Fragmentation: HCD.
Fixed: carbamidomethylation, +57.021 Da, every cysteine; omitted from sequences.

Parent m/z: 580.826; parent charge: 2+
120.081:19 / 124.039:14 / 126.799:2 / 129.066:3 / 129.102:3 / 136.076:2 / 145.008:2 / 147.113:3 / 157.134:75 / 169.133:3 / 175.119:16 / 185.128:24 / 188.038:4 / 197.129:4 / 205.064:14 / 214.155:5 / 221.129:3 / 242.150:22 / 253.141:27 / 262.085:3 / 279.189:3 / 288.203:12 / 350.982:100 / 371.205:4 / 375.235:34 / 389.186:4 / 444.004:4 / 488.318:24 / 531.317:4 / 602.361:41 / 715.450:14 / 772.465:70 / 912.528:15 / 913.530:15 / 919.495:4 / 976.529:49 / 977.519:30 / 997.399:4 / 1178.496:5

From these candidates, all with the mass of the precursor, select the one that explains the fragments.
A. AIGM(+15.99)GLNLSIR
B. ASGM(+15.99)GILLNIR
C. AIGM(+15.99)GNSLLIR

A, sequence AIGM(+15.99)GLNLSIR. Per candidate, the matched b and y ions number 12 for A, 2 for B and 9 for C.

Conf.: 99%
Fragment ions: 157.134 [a2+], 175.119 [y1+], 185.128 [b2+], 205.064 [internal GM(+15.99)], 214.155 [a3+], 242.150 [b3+], 262.085 [internal GM(+15.99)G], 288.203 [y2+], 375.235 [y3+], 389.186 [b4+], 488.318 [y4+], 602.361 [y5+], 715.450 [y6+], 772.465 [y7+], 912.528 [y9-CH4SO+], 913.530 [y9-CH4SO+ iso1], 919.495 [y8+], 976.529 [y9+]